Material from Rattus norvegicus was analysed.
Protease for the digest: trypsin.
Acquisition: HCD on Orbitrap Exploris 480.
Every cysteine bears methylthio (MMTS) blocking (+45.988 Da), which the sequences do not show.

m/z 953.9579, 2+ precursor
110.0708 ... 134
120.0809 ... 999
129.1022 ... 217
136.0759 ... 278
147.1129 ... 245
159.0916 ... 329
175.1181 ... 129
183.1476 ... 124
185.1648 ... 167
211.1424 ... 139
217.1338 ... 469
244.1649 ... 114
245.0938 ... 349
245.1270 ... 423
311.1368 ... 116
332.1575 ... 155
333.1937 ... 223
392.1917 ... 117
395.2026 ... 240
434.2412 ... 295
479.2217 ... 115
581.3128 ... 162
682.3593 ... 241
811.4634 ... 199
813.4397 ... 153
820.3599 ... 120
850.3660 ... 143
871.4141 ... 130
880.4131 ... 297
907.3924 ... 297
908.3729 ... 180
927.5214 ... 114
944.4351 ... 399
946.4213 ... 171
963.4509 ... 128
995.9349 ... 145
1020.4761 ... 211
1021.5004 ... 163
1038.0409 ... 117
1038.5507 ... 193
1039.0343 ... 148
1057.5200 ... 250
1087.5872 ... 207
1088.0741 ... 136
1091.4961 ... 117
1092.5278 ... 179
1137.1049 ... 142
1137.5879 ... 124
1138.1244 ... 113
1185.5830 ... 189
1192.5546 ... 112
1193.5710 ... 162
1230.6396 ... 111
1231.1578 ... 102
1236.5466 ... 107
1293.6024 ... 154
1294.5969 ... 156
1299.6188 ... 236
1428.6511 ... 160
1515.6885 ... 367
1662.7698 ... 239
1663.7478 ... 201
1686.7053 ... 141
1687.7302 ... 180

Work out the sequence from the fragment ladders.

The precursor is at m/z 953.9579, its charge is 2+, and its neutral mass is 1905.901 Da.

Here is the y series, read from the C-terminus and starting from water plus a proton (19.018):
y1 147.1129: +128.0951 = K
y2 333.1937: +186.0808 = W
y3 434.2412: +101.0475 = T
y4 581.3128: +147.0716 = F
y5 682.3593: +101.0465 = T
y7 944.4351: +262.0758 = possibly C(+45.99) + L/I, or D + F, or D + M(+15.99), or M + M (order not shown)
y8 1057.5200: +113.0849 = L/I
y9 1185.5830: +128.0630 = Q
y10 1299.6188: +114.0358 = N
y11 1428.6511: +129.0323 = E
y12 1515.6885: +87.0374 = S
y13 1662.7698: +147.0813 = F
MH+ exceeds the last y ion by 244.14, corresponding to possibly F + P, or L/I + M (order not shown)

With a proton (1.007) as the starting point, the b ladder from the N-terminus reads:
b2 245.1270: +244.1197 = possibly F + P, or L/I + M (order not shown)
b3 392.1917: +147.0647 = F
b4 479.2217: +87.0300 = S
b ion 850.3660: +371.1443 = an open gap
b ion 963.4509: +113.0849 = L/I

From these steps alone: [gap 244.1197]FSENQL[gap 262.0758]TFTWK. Mass does not tell L from I, so L stands for either.

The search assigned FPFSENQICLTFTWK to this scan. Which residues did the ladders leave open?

244.1197 Da is FP, whose residues add up to 244.121.
262.0758 Da is C(+45.99)L, whose residues add up to 262.081.
Total: 1905.879 Da calculated, 1905.901 Da from the precursor.

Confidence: probable, 90%
What each peak is:
147.11 → y1
333.19 → y2
434.24 → y3
581.31 → y4
682.36 → y5
944.44 → y7
1057.52 → y8
1185.58 → y9
1299.62 → y10
1428.65 → y11
1515.69 → y12
1662.77 → y13
880.41 → y14++
245.13 → b2
392.19 → b3
479.22 → b4
850.37 → b7
963.45 → b8
129.10 → y1-H2O
871.41 → y14-H2O++
946.42 → b8-NH3
217.13 → a2
332.16 → internal PFS
120.08 → immonium F
159.09 → immonium W